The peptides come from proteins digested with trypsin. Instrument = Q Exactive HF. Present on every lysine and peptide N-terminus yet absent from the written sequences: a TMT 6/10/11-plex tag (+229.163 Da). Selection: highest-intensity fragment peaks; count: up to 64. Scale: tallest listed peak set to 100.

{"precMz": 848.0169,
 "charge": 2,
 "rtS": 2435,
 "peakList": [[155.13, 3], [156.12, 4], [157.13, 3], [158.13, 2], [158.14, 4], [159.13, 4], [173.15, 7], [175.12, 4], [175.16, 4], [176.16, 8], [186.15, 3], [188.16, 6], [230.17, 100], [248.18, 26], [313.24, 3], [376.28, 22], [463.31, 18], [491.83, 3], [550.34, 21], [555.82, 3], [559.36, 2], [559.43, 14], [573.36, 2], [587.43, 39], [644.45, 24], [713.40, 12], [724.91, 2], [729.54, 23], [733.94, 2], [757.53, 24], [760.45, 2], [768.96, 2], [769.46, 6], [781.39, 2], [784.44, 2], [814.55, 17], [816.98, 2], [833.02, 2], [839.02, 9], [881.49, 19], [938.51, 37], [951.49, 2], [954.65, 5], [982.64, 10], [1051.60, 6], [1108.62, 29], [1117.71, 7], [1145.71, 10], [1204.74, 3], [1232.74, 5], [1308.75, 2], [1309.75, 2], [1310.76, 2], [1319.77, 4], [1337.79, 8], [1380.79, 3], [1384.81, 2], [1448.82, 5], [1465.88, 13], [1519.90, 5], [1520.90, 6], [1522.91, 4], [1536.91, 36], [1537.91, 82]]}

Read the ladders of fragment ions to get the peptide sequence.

Precursor (2+) at m/z 848.0169: neutral mass 1694.019 Da.

The y ions, taken from the C-terminus, build up from water plus a proton (19.018):
y1 376.28: +357.26 = K(+229.16)
y2 463.31: +87.03 = S
y3 550.34: +87.03 = S
y4 713.40: +163.06 = Y
y5 784.44: +71.04 = A
y6 881.49: +97.05 = P
y7 938.51: +57.02 = G
y8 1051.60: +113.09 = L/I
y9 1108.62: +57.02 = G
From the last y ion to the whole peptide (MH+): 586.41 = K(+229.16) with the terminal +229.16

b-ion series, N-terminus onward, starting at 1.007 (a proton):
b1 587.43: +586.42 = K(+229.16) with the terminal +229.16
b2 644.45: +57.02 = G
b3 757.53: +113.08 = L/I
b4 814.55: +57.02 = G
b6 982.64: +168.09 = a gap (could be A + P, in either order)
b7 1145.71: +163.07 = Y
b8 1232.74: +87.03 = S
b9 1319.77: +87.03 = S
Interval from the last b ion to the full peptide (MH+ less H2O): 357.25 = K(+229.16)

Peptide match KGIGPAYSSK; calc. mass 1694.034 Da. The steps do not tell L from I, so the letters chosen there are not shown by the ladders.

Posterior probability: 99%
Interpreted peaks: {"y1": 376.28, "y2": 463.31, "y3": 550.34, "y4": 713.40, "y5": 784.44, "y6": 881.49, "y7": 938.51, "y8": 1051.60, "y9": 1108.62, "b1": 587.43, "b2": 644.45, "b3": 757.53, "b4": 814.55, "b6": 982.64, "b6++": 491.83, "b7": 1145.71, "b7++": 573.36, "b8": 1232.74, "b9": 1319.77, "a1": 559.43, "a3": 729.54, "a6": 954.65, "a7": 1117.71, "a8": 1204.74, "parent-H2O++": 839.02, "whole tag": 230.17}